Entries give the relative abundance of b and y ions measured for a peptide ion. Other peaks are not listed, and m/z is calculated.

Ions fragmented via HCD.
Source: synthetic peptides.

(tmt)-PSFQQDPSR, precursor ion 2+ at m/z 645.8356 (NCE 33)
(175.119 900) "y1"
(359.204 10000) "y3"
(414.255 300) "b2"
(561.323 300) "b3"
(689.382 300) "b4"
(817.441 200) "b5"
(932.468 4900) "b6"
(964.448 100) "y8"

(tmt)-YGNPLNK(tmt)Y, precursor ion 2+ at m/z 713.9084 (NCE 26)
(182.081 400) "y1"
(393.234 4099) "b1"
(450.255 1700) "b2"
(517.795 1000) "y7²⁺"
(539.339 1801) "y2"
(564.298 7998) "b3"
(623.371 7002) "b7²⁺"
(653.382 2700) "y3"
(766.466 500) "y4"
(774.435 1899) "b5"
(863.519 10000) "y5"
(888.478 1801) "b6"
(977.562 1400) "y6"
(1034.583 5098) "y7"

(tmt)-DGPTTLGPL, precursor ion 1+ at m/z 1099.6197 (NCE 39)
(229.155 1600) "y2"
(286.176 800) "y3"
(345.197 10000) "b1"
(399.260 100) "y4"
(402.219 5898) "b2"
(499.271 2000) "b3"
(600.319 6499) "b4"
(701.367 9600) "b5"
(814.451 2700) "b6"
(871.472 2600) "b7"
(968.525 200) "b8"

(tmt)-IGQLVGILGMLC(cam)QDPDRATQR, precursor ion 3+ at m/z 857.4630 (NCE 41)
(175.119 3401) "y1"
(303.178 300) "y2"
(316.185 3899) "y5²⁺"
(343.254 1801) "b1"
(373.699 100) "y6²⁺"
(400.276 1100) "b2"
(404.225 500) "y3"
(422.225 10000) "y7²⁺"
(475.262 1801) "y4"
(528.334 3401) "b3"
(631.363 1000) "y5"
(641.418 3101) "b4"
(740.487 1600) "b5"
(774.356 200) "y13²⁺"
(797.508 4099) "b6"
(830.898 100) "y14²⁺"
(843.443 1600) "y7"
(910.592 1700) "b7"
(915.951 300) "y16²⁺"
(1023.676 400) "b8"
(1080.698 900) "b9"
(1114.567 200) "y20²⁺"
(1198.635 200) "b20²⁺"
(1211.738 200) "b10"